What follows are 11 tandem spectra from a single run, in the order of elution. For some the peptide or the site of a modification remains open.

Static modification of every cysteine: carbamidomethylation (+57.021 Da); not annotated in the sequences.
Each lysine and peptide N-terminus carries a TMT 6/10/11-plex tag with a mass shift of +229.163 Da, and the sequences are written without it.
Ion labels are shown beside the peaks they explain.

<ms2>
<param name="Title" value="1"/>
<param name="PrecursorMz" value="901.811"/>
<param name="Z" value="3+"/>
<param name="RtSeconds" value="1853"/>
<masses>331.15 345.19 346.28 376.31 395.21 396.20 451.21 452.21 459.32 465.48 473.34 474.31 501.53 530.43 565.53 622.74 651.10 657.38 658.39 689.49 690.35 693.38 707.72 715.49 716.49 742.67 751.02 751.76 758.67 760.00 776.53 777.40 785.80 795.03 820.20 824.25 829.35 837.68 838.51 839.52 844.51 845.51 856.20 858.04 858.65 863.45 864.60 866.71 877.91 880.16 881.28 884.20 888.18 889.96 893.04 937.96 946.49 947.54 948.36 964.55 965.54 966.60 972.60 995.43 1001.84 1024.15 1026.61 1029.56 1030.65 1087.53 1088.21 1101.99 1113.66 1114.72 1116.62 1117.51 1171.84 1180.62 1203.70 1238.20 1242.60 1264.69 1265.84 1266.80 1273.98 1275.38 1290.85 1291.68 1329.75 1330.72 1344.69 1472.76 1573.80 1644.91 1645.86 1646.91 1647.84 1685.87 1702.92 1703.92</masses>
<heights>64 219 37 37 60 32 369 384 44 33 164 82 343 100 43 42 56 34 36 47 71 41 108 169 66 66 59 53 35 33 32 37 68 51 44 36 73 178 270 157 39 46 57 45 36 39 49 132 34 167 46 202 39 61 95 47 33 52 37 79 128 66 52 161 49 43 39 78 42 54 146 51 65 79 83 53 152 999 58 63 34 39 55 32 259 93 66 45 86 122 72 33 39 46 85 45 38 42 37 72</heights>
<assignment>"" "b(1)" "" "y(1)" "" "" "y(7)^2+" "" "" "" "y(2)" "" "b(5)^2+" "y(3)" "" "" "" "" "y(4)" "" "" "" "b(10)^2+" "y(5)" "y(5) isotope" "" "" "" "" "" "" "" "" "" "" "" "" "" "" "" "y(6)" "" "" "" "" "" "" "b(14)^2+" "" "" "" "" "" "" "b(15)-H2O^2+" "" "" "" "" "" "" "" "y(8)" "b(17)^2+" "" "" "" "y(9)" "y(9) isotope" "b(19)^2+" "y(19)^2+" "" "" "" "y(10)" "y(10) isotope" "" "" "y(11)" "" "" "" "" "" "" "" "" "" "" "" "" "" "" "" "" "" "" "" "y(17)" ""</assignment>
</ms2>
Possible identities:
  DPSKN(deam)QGGGLSSSGAGEGQGPK - fairly high, 90%
  DPSKNQ(deam)GGGLSSSGAGEGQGPK - very low, 5%
The site of the modification is ambiguous.

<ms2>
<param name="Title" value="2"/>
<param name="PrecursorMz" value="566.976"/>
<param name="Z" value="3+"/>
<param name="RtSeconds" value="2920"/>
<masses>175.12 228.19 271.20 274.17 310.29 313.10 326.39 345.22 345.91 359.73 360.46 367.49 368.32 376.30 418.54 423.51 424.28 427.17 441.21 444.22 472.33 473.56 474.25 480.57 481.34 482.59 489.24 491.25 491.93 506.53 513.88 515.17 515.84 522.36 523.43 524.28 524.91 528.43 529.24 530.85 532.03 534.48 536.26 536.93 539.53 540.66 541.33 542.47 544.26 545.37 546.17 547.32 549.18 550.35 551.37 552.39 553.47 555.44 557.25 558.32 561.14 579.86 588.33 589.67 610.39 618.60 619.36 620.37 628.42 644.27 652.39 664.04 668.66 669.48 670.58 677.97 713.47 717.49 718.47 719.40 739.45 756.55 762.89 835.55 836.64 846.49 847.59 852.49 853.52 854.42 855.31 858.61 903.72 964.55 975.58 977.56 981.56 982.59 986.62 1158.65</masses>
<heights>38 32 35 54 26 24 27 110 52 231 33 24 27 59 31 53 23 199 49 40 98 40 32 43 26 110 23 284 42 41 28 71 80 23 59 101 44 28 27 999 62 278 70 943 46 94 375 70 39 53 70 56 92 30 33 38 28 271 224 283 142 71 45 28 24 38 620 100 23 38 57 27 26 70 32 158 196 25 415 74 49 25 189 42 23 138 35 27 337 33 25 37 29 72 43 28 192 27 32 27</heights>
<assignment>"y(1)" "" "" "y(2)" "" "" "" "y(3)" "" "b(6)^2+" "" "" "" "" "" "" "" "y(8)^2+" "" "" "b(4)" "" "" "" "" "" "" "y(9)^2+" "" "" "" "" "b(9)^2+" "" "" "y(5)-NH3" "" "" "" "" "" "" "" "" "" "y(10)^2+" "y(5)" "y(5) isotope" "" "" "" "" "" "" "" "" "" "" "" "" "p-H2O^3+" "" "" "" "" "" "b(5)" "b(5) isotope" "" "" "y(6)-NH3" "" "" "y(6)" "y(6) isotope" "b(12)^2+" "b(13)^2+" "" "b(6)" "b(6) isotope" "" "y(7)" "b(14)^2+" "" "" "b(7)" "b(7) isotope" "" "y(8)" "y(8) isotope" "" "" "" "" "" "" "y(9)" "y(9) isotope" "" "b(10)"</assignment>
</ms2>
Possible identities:
  GGGAFVQN(-nh3)SQPVAVR - medium, 70%

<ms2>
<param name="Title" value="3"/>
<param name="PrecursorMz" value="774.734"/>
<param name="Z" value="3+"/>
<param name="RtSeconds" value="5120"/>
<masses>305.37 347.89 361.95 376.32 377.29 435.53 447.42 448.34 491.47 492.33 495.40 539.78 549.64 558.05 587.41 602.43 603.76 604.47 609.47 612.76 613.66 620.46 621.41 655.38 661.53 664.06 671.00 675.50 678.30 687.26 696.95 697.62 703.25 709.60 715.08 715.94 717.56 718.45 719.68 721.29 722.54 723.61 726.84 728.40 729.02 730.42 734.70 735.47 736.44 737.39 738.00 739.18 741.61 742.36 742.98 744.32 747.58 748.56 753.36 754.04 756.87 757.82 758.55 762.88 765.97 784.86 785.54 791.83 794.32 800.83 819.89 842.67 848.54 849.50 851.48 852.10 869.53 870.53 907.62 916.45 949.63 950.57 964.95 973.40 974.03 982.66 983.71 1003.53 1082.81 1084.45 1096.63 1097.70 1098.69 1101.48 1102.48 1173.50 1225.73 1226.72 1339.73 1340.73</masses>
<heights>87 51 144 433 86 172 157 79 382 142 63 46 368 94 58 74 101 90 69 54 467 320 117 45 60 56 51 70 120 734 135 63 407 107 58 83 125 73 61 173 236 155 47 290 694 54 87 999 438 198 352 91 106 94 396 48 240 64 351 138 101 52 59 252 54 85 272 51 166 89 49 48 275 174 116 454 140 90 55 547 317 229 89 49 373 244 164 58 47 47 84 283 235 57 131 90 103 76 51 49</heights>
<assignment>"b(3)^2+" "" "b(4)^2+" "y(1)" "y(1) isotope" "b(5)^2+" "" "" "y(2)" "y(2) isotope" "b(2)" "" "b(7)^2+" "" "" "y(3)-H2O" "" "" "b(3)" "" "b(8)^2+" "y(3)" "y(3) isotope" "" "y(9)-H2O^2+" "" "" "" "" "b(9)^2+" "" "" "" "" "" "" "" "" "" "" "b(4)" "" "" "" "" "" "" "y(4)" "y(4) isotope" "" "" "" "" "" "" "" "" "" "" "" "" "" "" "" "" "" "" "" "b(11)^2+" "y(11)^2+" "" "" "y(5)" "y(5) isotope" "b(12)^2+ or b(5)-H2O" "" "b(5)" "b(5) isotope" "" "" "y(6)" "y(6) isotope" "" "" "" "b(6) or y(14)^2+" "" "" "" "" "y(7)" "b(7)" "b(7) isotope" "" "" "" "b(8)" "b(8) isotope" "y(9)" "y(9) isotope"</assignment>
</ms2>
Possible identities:
  QHNIFLDQM(ox)TIDEDK with an M+1 precursor - medium, 65%
  QHN(deam)IFLDQM(ox)TIDEDK - very low, 20%
  Q(deam)HNIFLDQM(ox)TIDEDK - very low, 10%
The extra dalton could be deamidation or an isotope peak.

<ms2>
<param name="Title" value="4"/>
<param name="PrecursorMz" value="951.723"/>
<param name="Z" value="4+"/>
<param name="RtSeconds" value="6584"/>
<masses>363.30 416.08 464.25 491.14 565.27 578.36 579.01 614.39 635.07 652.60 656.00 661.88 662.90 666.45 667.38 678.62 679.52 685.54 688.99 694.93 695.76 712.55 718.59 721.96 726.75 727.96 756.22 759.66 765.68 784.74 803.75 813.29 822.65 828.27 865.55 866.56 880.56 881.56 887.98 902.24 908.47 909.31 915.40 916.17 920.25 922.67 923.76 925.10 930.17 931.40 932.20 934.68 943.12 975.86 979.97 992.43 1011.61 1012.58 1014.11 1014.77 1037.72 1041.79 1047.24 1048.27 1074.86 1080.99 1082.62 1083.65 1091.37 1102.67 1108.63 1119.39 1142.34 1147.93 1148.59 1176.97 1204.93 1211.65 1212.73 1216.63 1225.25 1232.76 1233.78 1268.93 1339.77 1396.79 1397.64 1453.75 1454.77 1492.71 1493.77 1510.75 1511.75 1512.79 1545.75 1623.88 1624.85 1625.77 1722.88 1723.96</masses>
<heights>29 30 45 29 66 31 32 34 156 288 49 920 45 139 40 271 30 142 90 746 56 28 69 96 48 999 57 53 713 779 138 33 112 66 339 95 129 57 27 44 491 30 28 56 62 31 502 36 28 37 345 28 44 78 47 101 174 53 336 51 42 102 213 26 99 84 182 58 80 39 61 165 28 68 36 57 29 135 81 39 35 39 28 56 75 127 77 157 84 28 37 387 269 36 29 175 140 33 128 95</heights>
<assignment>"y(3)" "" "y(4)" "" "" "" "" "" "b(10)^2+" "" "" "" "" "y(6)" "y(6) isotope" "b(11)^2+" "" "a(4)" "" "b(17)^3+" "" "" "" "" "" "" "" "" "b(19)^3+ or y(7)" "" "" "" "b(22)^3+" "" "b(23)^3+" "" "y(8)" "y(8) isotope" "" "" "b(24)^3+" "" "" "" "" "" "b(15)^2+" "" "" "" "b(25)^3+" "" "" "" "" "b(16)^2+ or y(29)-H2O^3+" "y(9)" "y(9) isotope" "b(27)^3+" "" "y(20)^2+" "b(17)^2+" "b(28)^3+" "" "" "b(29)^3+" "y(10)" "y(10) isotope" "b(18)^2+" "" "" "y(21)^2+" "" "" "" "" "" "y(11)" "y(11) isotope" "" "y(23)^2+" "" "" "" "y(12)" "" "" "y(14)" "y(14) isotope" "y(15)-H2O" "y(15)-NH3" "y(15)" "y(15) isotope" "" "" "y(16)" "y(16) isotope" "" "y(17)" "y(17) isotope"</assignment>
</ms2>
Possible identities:
  TERPVNSAALSPN(deam)YDHVVLGGGQEAMDVTTTSTR - fairly high, 95%

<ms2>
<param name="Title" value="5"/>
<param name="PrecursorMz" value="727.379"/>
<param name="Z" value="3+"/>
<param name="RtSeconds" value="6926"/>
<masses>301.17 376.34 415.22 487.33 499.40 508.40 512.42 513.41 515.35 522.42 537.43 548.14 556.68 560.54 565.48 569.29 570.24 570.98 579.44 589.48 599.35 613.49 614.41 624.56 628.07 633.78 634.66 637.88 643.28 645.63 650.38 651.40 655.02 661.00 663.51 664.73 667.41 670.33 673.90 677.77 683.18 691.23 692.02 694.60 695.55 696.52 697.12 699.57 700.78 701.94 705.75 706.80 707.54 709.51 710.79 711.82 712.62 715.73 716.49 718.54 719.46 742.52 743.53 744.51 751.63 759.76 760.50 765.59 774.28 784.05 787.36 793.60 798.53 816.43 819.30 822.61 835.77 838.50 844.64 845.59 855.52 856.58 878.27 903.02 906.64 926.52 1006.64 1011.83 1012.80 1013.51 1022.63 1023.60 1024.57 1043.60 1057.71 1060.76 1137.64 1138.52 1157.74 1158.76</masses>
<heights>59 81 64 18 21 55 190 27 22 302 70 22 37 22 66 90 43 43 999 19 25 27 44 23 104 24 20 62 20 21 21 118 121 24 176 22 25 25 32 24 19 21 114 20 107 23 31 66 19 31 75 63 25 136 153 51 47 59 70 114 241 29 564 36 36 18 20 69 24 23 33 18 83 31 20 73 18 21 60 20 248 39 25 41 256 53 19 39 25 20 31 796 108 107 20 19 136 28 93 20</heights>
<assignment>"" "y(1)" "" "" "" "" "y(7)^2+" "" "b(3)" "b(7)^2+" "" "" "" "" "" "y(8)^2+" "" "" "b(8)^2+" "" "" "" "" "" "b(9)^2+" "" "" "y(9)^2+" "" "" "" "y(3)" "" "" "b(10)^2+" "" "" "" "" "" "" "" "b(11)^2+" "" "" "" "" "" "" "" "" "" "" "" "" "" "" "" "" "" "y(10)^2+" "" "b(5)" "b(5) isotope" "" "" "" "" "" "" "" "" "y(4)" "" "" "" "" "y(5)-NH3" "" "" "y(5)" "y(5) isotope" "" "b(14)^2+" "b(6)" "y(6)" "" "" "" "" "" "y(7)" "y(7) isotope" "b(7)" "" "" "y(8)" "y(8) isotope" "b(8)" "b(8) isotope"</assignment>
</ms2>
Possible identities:
  LTALDYHNPAGFN(deam)CK - fairly high, 95%

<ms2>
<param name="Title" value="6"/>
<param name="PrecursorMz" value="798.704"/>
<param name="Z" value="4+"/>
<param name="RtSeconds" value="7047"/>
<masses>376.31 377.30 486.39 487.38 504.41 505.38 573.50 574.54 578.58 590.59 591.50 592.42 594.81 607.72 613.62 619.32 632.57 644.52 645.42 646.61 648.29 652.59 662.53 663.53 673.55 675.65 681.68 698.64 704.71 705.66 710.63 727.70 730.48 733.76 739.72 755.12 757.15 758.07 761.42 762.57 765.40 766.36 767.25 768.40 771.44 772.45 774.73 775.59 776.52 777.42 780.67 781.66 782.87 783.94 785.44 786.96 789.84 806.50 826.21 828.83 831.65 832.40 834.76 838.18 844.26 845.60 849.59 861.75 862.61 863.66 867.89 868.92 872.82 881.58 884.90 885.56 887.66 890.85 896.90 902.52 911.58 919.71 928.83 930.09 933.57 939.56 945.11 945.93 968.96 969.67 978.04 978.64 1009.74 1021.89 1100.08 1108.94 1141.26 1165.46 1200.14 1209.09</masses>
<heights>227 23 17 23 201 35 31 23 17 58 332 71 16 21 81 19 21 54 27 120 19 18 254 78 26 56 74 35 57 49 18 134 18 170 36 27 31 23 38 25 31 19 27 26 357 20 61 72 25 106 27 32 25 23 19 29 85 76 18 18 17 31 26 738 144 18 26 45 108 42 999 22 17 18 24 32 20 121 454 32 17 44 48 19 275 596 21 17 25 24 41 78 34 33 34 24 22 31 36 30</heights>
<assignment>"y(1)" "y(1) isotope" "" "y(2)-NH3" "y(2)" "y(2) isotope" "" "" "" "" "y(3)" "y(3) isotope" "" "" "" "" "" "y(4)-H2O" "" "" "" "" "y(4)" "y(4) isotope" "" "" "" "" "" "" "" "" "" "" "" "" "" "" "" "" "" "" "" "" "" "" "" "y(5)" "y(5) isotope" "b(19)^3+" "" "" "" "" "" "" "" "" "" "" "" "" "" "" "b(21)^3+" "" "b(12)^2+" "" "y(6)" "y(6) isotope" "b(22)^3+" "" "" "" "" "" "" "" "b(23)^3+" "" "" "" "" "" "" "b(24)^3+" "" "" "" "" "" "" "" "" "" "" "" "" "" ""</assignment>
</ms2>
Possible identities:
  KLHLGSSLDSSNASVSSSLSLASQK with an M+1 precursor - high, 98%

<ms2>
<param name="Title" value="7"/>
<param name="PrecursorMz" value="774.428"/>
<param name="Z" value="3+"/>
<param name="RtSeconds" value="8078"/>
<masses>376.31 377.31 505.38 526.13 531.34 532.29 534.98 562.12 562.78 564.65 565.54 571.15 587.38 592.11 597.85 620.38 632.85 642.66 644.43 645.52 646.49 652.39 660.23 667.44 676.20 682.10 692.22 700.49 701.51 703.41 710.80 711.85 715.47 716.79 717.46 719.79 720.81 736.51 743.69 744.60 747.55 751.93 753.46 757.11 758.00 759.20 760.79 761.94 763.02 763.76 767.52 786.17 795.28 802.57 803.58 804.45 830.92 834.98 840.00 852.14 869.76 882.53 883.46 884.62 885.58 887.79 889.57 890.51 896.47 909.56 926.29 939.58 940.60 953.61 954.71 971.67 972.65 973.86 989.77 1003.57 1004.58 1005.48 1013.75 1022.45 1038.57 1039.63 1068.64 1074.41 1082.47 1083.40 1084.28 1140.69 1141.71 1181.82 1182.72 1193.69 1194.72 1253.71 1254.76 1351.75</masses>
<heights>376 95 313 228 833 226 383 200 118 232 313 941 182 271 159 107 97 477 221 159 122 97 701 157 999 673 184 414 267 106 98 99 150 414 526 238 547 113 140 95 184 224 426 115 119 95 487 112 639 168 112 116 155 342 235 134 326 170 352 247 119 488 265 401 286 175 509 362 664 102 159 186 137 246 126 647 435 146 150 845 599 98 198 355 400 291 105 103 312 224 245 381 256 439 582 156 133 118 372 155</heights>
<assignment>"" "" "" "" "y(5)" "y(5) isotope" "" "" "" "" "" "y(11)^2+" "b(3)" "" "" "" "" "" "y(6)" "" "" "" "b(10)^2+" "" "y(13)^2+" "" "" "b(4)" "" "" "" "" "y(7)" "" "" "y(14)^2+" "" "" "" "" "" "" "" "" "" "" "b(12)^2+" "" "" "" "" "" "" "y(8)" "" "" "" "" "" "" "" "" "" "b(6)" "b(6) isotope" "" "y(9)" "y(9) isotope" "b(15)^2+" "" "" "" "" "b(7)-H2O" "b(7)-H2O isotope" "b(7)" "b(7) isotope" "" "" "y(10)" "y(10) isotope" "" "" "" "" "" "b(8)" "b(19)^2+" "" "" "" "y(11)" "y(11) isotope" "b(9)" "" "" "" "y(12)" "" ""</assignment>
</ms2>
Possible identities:
  DLELALSPIHNSSALPTTGR - high, 99%

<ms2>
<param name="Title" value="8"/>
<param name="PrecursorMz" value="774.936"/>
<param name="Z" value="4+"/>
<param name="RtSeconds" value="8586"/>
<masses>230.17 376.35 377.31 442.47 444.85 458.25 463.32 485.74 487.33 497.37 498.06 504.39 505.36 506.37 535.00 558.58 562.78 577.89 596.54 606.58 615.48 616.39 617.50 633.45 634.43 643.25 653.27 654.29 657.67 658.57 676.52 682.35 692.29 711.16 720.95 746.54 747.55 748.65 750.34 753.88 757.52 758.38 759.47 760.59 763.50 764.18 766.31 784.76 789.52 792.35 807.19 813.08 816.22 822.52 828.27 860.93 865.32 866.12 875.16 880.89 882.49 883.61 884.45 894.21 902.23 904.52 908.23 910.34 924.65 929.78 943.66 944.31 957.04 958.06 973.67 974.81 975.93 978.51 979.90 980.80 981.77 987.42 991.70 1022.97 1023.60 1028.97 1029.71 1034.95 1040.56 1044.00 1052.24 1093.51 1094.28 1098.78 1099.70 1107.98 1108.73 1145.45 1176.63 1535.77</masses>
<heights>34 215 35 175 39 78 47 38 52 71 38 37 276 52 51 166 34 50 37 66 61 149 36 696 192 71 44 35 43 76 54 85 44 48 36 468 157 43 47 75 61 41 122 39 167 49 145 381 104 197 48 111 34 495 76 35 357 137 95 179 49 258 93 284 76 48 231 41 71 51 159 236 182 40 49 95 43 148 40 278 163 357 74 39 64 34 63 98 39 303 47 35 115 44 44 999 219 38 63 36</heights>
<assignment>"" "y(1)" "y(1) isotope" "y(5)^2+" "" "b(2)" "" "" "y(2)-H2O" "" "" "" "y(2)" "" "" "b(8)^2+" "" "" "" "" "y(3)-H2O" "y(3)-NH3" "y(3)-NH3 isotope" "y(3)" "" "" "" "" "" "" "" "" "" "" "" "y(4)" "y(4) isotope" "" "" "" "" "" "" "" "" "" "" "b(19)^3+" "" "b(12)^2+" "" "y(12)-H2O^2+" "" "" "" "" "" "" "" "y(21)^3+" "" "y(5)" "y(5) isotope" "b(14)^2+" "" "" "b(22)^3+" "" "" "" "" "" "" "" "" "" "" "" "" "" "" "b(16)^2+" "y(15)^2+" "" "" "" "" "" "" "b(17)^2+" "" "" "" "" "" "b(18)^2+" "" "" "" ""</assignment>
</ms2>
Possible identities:
  PMPPRPPLPNQQFGVSLQHLQEK - high, 99%

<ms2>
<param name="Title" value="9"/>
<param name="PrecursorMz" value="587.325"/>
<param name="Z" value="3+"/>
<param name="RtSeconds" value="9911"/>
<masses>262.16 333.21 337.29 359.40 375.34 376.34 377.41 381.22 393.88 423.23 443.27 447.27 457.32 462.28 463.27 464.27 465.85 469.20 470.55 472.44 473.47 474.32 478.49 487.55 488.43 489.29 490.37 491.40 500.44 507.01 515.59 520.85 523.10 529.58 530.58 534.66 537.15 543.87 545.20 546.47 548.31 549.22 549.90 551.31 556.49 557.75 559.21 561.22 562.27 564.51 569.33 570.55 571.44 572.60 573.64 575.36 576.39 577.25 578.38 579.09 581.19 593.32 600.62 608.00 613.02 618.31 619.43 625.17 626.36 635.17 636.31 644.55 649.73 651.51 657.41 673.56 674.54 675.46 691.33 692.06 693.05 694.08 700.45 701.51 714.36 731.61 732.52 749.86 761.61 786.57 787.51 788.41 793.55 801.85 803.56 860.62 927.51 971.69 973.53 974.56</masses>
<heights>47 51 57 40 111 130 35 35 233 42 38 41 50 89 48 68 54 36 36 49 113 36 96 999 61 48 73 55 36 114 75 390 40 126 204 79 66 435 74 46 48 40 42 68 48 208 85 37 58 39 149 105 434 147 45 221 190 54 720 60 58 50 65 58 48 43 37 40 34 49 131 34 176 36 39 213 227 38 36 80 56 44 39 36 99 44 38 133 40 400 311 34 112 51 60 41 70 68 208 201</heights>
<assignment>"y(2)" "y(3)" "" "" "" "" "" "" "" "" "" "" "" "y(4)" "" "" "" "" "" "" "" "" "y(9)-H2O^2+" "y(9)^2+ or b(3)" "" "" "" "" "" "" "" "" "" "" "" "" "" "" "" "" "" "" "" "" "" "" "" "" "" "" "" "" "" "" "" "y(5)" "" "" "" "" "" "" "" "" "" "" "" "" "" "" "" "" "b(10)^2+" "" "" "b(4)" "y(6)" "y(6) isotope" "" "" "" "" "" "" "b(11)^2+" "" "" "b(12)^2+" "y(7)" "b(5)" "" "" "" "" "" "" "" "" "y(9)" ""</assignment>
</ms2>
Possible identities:
  SAVWLPDSVLEASR with an M+1 precursor - high, 99%

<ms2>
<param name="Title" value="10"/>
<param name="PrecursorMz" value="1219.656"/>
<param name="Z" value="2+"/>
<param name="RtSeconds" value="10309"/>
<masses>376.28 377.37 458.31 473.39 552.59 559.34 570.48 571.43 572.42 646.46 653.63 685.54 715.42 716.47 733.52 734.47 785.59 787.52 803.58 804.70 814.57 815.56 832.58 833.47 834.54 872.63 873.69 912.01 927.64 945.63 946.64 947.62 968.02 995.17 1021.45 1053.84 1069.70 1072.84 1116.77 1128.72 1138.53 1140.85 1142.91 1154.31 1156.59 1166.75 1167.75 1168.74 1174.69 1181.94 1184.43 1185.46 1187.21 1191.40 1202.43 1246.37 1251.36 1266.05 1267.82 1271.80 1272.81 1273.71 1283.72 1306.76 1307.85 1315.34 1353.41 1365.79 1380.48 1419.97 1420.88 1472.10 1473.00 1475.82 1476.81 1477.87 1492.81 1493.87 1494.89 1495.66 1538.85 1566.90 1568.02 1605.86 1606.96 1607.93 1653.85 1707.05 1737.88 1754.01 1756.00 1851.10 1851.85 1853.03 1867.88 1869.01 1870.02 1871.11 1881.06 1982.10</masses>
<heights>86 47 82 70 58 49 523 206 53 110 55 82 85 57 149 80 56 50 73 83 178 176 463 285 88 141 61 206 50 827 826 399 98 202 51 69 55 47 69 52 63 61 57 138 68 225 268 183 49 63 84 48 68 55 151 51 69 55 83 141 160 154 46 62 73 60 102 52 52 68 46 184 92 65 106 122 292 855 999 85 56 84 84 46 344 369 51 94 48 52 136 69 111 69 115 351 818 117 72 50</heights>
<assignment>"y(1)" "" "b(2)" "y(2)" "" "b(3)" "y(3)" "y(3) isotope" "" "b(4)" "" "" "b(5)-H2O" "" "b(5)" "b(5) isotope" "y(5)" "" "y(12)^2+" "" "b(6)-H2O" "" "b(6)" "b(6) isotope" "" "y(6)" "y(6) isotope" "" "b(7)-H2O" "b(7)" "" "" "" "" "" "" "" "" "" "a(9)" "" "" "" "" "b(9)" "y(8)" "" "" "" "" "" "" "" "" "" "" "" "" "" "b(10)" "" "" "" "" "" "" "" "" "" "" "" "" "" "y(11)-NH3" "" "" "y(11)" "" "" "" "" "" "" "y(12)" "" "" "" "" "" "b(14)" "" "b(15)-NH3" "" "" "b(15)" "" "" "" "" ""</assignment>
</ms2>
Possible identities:
  EVTSSVLPNDFFSTNPPK with an M+1 precursor - medium, 80%
  EVTSSVLPN(deam)DFFSTNPPK - very low, 15%
The extra dalton could be deamidation or an isotope peak.

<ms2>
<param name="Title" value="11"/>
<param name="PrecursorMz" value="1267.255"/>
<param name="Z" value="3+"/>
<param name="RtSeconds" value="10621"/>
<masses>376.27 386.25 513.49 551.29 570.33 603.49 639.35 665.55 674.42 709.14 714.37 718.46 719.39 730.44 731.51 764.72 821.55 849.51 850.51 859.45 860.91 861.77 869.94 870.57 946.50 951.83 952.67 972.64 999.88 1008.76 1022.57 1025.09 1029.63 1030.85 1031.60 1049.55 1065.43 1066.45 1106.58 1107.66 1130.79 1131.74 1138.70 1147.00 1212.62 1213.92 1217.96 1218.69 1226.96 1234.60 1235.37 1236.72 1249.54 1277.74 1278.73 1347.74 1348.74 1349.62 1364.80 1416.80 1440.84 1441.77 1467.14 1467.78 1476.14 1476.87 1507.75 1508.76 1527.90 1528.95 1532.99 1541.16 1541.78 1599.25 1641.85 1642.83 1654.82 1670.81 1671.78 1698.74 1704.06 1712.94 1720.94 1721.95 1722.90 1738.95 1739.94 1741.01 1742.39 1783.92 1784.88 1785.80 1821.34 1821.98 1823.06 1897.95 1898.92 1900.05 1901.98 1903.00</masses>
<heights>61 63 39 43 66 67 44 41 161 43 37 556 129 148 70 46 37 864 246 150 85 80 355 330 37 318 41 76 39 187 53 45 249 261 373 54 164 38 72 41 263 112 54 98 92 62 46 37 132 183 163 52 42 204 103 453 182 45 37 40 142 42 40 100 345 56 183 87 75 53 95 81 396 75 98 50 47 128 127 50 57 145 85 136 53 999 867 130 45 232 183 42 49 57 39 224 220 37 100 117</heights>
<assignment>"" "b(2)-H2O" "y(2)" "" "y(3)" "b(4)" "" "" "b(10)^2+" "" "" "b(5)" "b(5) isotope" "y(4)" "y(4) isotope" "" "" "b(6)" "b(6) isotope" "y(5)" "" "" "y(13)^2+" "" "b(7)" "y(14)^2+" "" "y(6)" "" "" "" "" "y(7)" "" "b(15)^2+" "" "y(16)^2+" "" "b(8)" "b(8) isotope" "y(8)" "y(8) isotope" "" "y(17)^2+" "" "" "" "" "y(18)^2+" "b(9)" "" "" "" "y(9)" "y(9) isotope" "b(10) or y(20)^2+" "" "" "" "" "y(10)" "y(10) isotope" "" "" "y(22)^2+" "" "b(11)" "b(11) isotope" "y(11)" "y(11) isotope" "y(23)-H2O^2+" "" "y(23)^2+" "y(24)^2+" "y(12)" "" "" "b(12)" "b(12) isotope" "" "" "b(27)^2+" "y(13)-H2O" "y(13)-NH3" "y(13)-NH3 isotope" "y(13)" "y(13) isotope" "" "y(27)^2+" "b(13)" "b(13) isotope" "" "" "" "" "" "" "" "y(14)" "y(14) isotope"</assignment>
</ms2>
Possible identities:
  SSAQDMPCQICYLN(deam)YPNSYFTGLECGHK - low, 55%
  SSAQDMPCQICYLNYPN(deam)SYFTGLECGHK - very low, 20%
  SSAQDMPCQICYLNYPNSYFTGLECGHK with an M+1 precursor - very low, 10%
The extra dalton could be deamidation or an isotope peak.

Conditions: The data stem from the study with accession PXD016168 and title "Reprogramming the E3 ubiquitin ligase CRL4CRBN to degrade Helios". Sampled organism(s): Homo sapiens. Digestion enzyme: trypsin. Fragmentation: CID; instrument: Orbitrap Fusion Lumos. Low-resolution MS/MS; allow 0.5 m/z on fragment masses.